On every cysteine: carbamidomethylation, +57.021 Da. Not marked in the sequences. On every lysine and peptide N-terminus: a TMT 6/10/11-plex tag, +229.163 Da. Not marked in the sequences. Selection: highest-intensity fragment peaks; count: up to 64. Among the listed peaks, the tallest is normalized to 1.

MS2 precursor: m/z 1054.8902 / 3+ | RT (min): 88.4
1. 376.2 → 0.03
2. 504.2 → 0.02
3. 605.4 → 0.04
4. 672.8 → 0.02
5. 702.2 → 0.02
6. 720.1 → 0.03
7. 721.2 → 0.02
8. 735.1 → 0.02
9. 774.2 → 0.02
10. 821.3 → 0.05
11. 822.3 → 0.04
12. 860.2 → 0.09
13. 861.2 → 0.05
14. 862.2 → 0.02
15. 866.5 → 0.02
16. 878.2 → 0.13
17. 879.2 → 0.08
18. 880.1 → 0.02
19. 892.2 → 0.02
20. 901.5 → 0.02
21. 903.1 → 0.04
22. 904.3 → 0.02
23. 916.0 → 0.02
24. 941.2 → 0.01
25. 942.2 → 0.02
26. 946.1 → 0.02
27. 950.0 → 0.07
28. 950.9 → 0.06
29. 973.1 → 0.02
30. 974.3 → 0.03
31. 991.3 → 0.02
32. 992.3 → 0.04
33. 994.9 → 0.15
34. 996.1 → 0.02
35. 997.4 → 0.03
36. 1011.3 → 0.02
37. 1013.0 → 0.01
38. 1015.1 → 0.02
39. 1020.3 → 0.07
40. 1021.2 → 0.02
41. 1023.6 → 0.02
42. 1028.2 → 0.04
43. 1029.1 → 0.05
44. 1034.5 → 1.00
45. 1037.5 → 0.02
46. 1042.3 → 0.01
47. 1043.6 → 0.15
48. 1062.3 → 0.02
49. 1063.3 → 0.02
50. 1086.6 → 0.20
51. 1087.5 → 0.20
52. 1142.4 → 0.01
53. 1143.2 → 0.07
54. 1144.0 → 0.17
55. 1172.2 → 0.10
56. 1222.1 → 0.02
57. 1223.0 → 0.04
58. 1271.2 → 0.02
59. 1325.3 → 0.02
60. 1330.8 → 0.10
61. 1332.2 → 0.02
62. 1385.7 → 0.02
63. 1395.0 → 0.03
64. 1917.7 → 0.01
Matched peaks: 376.2 -> y(1)+, 605.4 -> y(3)+, 702.2 -> y(4)-H2O+, 720.1 -> y(4)+, 821.3 -> y(5)+, 860.2 -> y(6)-H2O+, 878.2 -> y(6)+, 879.2 -> y(6)+ 13C, 903.1 -> b(6)+, 904.3 -> b(6)+ 13C, 950.0 -> b(17)-H2O++, 974.3 -> y(7)-NH3+, 991.3 -> y(7)+, 994.9 -> b(18)++, 1037.5 -> y(19)-H2O++, 1043.6 -> a(8)+, 1062.3 -> y(8)+, 1086.6 -> b(20)++, 1142.4 -> b(9)+, 1143.2 -> b(21)++, 1222.1 -> b(23)++
Putative IDs:
- TQEFPAPAAETGAETSVALALGTDTQK | probable, 90%
PTMs: only the fixed ones; Chemical formula: C132[13C]8H226N32[15N]2O48; Theoretical neutral mass: 3161.6498 Da; Error: -0.3 ppm; Share of listed intensity explained: 34%; Bonds covered: 10 of 26; Organism: Mus musculus; Precursor neutral mass: 3161.649 Da

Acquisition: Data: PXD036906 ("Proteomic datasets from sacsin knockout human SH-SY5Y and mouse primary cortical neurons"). The sample was prepared from Mus musculus. Digestion of the proteins employed trypsin. Fragmentation: CID. Fragment tolerance: 0.5 m/z.